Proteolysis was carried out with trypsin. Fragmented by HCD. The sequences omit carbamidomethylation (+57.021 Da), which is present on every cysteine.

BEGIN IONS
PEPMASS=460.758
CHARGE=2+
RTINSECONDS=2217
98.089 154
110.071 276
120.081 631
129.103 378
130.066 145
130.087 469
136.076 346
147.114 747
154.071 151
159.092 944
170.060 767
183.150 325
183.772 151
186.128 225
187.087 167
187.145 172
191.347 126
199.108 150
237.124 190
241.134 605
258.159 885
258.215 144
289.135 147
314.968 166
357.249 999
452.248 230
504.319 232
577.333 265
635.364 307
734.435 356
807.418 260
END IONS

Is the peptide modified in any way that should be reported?
No, none to report.

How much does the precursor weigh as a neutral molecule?
The calculation (m/z − 1.00728) × 2 returns 919.501 Da.

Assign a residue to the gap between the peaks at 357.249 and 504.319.
The step is 147.070; phenylalanine (F) has residue mass 147.068 and matches it.

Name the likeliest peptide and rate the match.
{"WVMFPIK": 0.99}

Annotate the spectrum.
m/z 120.08: immonium F
m/z 129.10: y1-H2O
m/z 130.09: y1-NH3
m/z 147.11: y1
m/z 159.09: immonium W
m/z 258.16: a2
m/z 357.25: y3
m/z 452.25: precursor-NH3++
m/z 504.32: y4
m/z 635.36: y5
m/z 734.44: y6

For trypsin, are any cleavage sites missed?
Missed sites: 0.

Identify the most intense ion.
The identity of the m/z 357.249 peak is y3: the last 3 residues (PIK), charge 1+.